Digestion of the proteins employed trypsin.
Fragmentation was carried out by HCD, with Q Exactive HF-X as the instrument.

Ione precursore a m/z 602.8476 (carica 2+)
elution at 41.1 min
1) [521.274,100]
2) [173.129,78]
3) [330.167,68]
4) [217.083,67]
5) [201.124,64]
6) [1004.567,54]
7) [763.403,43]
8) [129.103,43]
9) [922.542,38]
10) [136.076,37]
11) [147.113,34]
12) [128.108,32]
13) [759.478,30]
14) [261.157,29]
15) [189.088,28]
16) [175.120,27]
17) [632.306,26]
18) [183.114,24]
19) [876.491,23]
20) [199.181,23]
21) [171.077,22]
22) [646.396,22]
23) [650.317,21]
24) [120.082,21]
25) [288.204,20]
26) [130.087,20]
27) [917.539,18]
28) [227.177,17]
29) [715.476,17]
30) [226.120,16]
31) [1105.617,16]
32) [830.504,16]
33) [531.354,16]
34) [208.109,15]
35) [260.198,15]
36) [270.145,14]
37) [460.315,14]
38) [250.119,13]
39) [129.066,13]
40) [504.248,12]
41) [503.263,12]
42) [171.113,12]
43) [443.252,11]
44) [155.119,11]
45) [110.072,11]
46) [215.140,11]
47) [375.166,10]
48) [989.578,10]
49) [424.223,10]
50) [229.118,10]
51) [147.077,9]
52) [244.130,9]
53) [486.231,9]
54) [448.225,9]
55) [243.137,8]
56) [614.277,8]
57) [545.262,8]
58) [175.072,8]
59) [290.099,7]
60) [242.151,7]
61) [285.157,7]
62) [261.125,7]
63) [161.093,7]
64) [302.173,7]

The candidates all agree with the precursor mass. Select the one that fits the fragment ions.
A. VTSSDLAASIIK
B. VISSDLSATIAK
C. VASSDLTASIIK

Result: A, VTSSDLAASIIK. Matching the b and y ions to the spectrum gives 10 for A, 2 for B and 6 for C.

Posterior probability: 99%
Peak assignments:
ion	m/z
y1-H2O	129.103
y1-NH3	130.087
y1	147.113
a2	173.129
b2-H2O	183.114
b2	201.124
y2	260.198
b3-H2O	270.145
internal-SSD	290.099
y4	460.315
y5	531.354
y7	715.476
y8	830.504
y9	917.539
y10	1004.567
y11	1105.617
Probably co-isolated: TDLLLEPYNK, 2+, precursor 603.33. Ions: b2 217.083, y2 261.157, b3 330.167, y3 424.223, b4 443.252, y4 521.274, y5 650.317, y6 763.403, y7 876.491, y8 989.578